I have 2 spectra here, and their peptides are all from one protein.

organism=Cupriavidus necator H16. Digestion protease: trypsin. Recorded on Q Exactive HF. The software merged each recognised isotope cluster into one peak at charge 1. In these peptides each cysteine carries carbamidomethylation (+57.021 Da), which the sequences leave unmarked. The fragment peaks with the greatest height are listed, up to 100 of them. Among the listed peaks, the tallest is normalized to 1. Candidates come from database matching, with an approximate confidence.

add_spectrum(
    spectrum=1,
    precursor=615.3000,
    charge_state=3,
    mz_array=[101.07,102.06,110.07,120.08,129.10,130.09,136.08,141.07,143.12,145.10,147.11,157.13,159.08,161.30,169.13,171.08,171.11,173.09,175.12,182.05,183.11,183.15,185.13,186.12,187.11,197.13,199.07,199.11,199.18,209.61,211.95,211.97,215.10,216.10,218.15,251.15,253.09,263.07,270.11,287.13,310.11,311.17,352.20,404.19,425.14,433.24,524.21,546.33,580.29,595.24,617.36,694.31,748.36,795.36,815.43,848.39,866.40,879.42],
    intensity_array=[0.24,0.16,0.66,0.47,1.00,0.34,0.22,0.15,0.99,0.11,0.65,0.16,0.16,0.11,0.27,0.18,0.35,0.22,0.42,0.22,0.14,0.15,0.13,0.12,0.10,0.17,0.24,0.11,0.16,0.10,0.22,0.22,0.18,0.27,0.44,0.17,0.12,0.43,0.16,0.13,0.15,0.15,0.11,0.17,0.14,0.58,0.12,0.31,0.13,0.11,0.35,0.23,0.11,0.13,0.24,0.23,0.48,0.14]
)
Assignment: GIDGHDVTAVDM(ox)AISQAK (near certain)
Interpreted peaks: 101.07 Q immonium | 110.07 H immonium | 129.10 y1-H2O | 130.09 y1-NH3 | 143.12 a2 | 145.10 internal TA-CO | 147.11 y1 | 157.13 internal AI-CO | 171.11 b2 | 173.09 internal TA | 185.13 internal AI | 187.11 internal DV-CO | 215.10 internal DV | 216.10 internal SQ | 218.15 y2 | 253.09 internal HD | 263.07 internal DM(ox) | 287.13 internal SQA | 310.11 internal DGH | 425.14 internal DGHD | 433.24 y4 | 546.33 y5 | 595.24 b6 | 617.36 y6 | 694.31 b7 | 795.36 b8 | 815.43 y8-CH4SO | 848.39 b9-H2O | 866.40 b9 | 879.42 y8

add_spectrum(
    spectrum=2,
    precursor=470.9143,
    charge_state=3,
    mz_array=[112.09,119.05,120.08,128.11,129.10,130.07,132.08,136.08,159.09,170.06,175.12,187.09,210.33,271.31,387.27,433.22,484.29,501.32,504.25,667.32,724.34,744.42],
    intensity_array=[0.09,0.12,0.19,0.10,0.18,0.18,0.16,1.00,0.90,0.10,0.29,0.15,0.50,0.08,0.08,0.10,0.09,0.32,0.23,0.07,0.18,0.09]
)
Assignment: RFEAYGWNVIR (near certain)
Interpreted peaks: 112.09 R-NH3 immonium | 120.08 F immonium | 136.08 Y immonium | 159.09 W immonium | 175.12 y1 | 387.27 y3 | 433.22 b3 | 484.29 y4-NH3 | 501.32 y4 | 504.25 b4 | 667.32 b5 | 724.34 b6 | 744.42 y6

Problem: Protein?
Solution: Transketolase (tktA, Q0K6Z9).

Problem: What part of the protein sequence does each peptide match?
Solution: RFEAYGWNVIR (217-227), GIDGHDVTAVDMAISQAK (228-245).

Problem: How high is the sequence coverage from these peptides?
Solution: Coverage 4% (29/677 residues).